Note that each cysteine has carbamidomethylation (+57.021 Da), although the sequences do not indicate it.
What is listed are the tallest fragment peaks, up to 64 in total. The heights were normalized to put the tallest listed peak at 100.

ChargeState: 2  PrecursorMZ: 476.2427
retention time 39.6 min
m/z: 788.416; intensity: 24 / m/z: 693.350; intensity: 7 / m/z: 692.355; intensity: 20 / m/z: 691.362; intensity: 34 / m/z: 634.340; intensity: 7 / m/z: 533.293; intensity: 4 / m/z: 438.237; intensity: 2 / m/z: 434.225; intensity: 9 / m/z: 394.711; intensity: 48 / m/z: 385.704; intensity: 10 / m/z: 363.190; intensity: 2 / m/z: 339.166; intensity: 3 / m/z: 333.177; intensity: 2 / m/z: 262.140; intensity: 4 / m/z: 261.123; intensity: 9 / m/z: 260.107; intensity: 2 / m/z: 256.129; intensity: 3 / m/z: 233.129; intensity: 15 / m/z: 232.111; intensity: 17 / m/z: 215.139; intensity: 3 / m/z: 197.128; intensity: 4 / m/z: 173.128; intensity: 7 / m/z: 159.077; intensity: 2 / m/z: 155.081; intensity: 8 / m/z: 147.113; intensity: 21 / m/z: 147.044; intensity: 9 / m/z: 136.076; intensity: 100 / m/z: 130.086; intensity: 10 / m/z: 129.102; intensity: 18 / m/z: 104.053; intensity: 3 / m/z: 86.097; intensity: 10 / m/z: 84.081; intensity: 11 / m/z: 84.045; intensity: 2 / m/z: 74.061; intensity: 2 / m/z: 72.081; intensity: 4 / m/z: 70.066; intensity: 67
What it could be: {"YPGTVTADK": "99%"}
Chemical formula: C42H66N10O15
Bond coverage: 8 of 8
Order not fixed by the main ion series: none
Ions assigned:
ion	m/z
y1	147.113
y2	262.140
y3	333.177
y4	434.225
y5	533.293
y6	634.340
y7	691.362
y8	788.416
y8^2+	394.711
b2	261.123
y1-H2O	129.102
y1-NH3	130.086
y8-H2O^2+	385.704
a2	233.129
int. PG	155.081
int. GT	159.077
int. PGT	256.129
immonium P	70.066
immonium V	72.081
immonium T	74.061
immonium K-NH3	84.081
immonium Y	136.076

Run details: The sample: organism: Thalassiosira pseudonana; strain: CCMP1335; material: whole cells; treatment: zinc added (no cobalt); time: log phase; medium: EDTA-buffered trace metal seawater medium. Digestion: trypsin. Spectra from Q Exactive.